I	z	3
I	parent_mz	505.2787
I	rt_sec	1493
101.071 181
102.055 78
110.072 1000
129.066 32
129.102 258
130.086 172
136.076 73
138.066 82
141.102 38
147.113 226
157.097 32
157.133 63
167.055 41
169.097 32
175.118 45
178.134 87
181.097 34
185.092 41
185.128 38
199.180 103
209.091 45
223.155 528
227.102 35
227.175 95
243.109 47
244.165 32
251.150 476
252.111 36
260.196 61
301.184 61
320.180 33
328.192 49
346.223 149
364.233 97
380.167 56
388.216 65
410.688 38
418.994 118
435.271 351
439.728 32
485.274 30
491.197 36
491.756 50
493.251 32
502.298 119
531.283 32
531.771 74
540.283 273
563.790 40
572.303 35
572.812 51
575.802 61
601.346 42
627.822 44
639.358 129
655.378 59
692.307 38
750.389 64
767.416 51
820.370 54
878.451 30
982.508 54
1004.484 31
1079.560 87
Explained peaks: {"imm(Q)": 101.071, "imm(H)": 110.072, "y1-H2O": 129.102, "y1-NH3": 130.086, "int AP-CO": 141.102, "y1": 147.113, "int PS-CO": 157.097, "int LA-CO": 157.133, "int AP": 169.097, "int PS": 185.092, "int LA": 185.128, "int LL-CO": 199.180, "a2": 223.155, "int LL": 227.175, "int NQ": 243.109, "b2": 251.150, "int HN": 252.111, "y2": 260.196, "y5++": 320.180, "b3-H2O": 346.223, "b3": 364.233, "int QHN": 380.167, "b4": 435.271, "y7-NH3++": 439.728, "y4-NH3": 485.274, "y8++": 491.756, "int HNQL": 493.251, "y4": 502.298, "y9-H2O++": 531.283, "y9-NH3++": 531.771, "y9++": 540.283, "b10++": 563.790, "y10++": 575.802, "b6-H2O": 601.346, "b11++": 627.822, "y5": 639.358, "int PSQQHN": 692.307, "y6-NH3": 750.389, "y6": 767.416, "y7-NH3": 878.451, "y8": 982.508, "y9": 1079.560}
Rank 1: HLLAPSQQHNQLK, 0.99
Chemical formula: C66H108N22O19
Explained intensity: 82%
Bond coverage: 10 of 12
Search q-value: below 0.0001
Protein match: Fascetto (feo, Q9VZ62)
Protein positions: 547-559
Species: Drosophila melanogaster
Precursor neutral mass: 1512.814 Da

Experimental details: Source species: Drosophila melanogaster. Peptides were generated by digestion with trypsin. The measurements used Q Exactive as the mass spectrometer and HCD for fragmentation.